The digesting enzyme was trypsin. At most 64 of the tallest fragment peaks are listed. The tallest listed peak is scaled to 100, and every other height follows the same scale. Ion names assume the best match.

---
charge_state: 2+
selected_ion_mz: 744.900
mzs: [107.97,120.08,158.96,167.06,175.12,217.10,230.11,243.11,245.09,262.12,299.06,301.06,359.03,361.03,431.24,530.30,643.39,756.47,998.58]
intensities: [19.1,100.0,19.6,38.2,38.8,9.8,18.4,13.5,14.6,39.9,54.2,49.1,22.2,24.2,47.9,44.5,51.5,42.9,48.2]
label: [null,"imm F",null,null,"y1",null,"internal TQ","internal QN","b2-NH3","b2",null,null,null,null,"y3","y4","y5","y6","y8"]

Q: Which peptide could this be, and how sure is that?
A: FNTQNQLLVQQR
Conf.: very high
Next best: n/a

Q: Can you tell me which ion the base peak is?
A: Assignment for m/z 120.08: imm F, i.e. the immonium ion of phenylalanine.